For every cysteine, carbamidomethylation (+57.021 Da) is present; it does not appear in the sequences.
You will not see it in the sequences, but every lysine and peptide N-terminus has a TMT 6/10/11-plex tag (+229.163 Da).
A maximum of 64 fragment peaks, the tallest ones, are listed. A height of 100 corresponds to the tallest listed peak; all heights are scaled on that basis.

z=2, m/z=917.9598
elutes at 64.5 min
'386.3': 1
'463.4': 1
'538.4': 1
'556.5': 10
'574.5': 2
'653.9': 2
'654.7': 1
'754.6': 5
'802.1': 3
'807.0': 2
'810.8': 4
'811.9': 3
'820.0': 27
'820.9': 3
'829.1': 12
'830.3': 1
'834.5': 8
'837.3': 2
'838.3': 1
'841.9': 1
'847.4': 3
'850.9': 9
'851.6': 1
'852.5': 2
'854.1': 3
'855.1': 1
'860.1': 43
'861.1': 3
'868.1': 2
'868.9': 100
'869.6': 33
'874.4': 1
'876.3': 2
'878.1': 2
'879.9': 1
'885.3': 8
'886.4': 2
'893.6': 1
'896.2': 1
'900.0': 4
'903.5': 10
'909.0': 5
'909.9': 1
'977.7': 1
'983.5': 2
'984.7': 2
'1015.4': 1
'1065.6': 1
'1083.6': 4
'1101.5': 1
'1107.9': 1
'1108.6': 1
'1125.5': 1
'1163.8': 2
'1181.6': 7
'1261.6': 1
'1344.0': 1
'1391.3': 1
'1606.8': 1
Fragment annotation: 1181.6 (y8) | 852.5 (b5) | 885.3 (y6-H3PO4) | 1083.6 (y8-H3PO4) | 556.5 (b3-H3PO4) | 754.6 (b5-H3PO4) | 834.5 (b5-H2O) | 851.6 (b6-H3PO4) | 868.9 (parent-H3PO4(2+)) | 909.0 (parent-H2O(2+)) | 886.4 (y6-H3PO4 isotope)
Putative peptide: RST[Phospho]PTPELT[Phospho]SK 55%; RST[Phospho]PTPELTS[Phospho]K 15%; RS[Phospho]TPTPELT[Phospho]SK 10%; anything else 20%
The fragments leave the site open.
Observed mass: 1833.905 Da

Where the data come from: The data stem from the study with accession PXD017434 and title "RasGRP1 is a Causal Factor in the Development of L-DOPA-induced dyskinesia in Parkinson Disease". Sample from Mus musculus. Protein cleavage by trypsin. The instrument in this experiment was Orbitrap Fusion; ions were fragmented by CID. The fragment scans are low resolution (about ±0.5 m/z).